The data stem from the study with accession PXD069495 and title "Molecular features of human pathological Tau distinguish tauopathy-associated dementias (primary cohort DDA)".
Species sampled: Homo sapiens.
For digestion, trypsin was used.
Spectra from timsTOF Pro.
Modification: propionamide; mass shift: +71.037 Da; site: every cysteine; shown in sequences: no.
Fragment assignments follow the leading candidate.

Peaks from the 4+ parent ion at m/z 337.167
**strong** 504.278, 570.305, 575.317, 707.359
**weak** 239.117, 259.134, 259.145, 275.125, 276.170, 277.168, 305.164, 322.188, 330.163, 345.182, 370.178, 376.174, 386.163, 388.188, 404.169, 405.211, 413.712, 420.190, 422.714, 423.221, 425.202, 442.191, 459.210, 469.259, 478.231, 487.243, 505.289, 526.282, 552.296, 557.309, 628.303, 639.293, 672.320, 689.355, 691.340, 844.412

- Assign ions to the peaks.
  305.164 y2-NH3, 322.188 y2, 345.182 y5-H2O++, 376.174 internal HHT, 404.169 internal EHH, 413.712 y6-H2O++, 422.714 y6++, 469.259 y3, 478.231 y7-H2O++, 487.243 y7++, 552.296 y4-H2O, 570.305 y4, 639.293 b5, 689.355 y5-H2O, 707.359 y5, 844.412 y6

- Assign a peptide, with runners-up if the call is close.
  #1 VCVEHHTFFR (almost certain, 99%)

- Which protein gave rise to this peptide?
  Band 4.1-like protein 3 (EPB41L3, Q9Y2J2), residues 379 to 388; it is shared, with other genes numbering 1.

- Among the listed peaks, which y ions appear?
  y2, y3, y4, y5, y6 and y7.

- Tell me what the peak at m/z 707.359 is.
  The ion at m/z 707.359 is y5, corresponding to the last 5 residues (HTFFR), charge 1+.

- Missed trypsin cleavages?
  It has none.